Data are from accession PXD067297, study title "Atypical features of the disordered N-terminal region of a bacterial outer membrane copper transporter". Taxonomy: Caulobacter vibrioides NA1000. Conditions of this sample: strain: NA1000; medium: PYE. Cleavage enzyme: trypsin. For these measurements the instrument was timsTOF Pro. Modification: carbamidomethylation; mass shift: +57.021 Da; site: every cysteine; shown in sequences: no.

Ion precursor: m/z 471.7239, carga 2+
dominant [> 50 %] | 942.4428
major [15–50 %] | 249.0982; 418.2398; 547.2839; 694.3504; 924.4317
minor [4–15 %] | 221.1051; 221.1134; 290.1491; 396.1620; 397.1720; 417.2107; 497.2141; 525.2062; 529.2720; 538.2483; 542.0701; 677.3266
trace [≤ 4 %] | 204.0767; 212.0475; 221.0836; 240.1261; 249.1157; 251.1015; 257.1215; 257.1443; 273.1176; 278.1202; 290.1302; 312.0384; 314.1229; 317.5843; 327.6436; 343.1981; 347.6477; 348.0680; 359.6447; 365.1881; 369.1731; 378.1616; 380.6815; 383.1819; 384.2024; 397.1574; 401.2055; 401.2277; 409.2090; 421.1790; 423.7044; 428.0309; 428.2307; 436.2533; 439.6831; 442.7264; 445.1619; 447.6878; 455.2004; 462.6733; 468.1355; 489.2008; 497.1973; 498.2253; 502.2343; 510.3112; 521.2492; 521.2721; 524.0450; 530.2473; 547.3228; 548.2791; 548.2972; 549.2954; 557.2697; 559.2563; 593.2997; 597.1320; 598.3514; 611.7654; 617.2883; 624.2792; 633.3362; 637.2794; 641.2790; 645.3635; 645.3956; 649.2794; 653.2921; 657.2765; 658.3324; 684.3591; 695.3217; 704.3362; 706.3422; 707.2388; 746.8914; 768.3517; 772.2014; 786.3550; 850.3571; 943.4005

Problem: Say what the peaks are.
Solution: 290.1491 = y2 +DR | 418.2398 = y3 +K | 547.2839 = y4 +E | 694.3504 = y5 +F | 249.0982 = b2 +(-17.03)-QH | 396.1620 = b3 +F | 525.2062 = b4 +E | 653.2921 = b5 +K | 273.1176 = y2-NH3 | 529.2720 = y4-H2O | 530.2473 = y4-NH3 | 677.3266 = y5-NH3 | 378.1616 = b3-H2O | 221.1051 = a2 | 497.2141 = a4 | 942.4428 = precursor

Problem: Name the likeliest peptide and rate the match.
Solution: (-17.03)-QHFEKDR (confidence 95%)

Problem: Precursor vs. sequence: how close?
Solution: The expected m/z is 471.7250, making the error -2.4 ppm.